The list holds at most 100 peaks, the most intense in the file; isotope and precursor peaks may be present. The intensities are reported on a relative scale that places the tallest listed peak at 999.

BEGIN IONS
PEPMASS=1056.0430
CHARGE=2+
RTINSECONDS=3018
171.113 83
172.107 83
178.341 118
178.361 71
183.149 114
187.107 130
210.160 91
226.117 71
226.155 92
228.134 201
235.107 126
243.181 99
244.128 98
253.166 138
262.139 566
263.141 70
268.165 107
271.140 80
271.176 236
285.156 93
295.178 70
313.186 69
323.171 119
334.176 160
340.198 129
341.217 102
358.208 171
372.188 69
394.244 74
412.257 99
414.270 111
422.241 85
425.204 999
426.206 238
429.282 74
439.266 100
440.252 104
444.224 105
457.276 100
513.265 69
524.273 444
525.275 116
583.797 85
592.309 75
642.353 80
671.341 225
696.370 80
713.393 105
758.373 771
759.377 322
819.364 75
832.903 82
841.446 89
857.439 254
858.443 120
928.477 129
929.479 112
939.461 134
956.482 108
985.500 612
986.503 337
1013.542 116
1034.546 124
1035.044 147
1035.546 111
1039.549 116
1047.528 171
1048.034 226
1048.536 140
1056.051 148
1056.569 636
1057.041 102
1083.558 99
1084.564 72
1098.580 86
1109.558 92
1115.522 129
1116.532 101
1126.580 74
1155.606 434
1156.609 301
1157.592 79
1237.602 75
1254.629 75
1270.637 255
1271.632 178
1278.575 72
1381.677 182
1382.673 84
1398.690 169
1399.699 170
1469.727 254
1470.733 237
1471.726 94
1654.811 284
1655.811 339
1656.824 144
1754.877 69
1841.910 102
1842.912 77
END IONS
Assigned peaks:
ion	m/z
int. GI	171.113
b(1)+	172.107
int. VS	187.107
int. GIG	228.134
int. SF	235.107
a(2)+	243.181
y(2)-H2O+	244.128
b(2)-H2O+	253.166
y(2)+	262.139
int. VY	263.141
b(2)+	271.176
int. VGQ	285.156
int. VSF	334.176
b(3)-H2O+	340.198
int. IGAV	341.217
b(3)+	358.208
int. SVGQ	372.188
y(3)+	425.204
y(3)+ isotope	426.206
a(4)+	429.282
b(4)-H2O+	439.266
b(4)-NH3+	440.252
b(4)+	457.276
y(4)+	524.273
y(4)+ isotope	525.275
b(12)-NH3++	583.797
b(12)++	592.309
b(6)+	642.353
y(5)+	671.341
b(7)-NH3+	696.370
b(7)+	713.393
y(6)+	758.373
y(6)+ isotope	759.377
b(8)+	841.446
y(7)+	857.439
y(7)+ isotope	858.443
y(8)+	928.477
y(8)+ isotope	929.479
b(9)-NH3+	939.461
b(9)+	956.482
y(9)+	985.500
y(9)+ isotope	986.503
precursor-NH3++	1047.528
precursor-NH3++ isotope	1048.034
precursor-NH3++ 2nd isotope	1048.536
y(10)+	1098.580
b(11)-NH3+	1109.558
b(11)+	1126.580
y(11)+	1155.606
y(11)+ isotope	1156.609
b(13)-NH3+	1237.602
b(13)+	1254.629
y(12)+	1270.637
y(12)+ isotope	1271.632
y(13)-NH3+	1381.677
y(13)-NH3+ isotope	1382.673
y(13)+	1398.690
y(13)+ isotope	1399.699
y(14)+	1469.727
y(14)+ isotope	1470.733
y(14)+ 2nd isotope	1471.726
y(16)+	1654.811
y(16)+ isotope	1655.811
y(16)+ 2nd isotope	1656.824
Best candidate: [Carbamyl]-KVSVGQAQDGIGAVSFVYDK, probability 0.90
Precursor mass error: +0.9 ppm | Matched intensity: 76% | Neutral mass: 2110.071 Da

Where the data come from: The sample material stems from Arabidopsis thaliana. Digestion of the proteins employed trypsin. Recorded with HCD fragmentation (instrument: Orbitrap Fusion Lumos).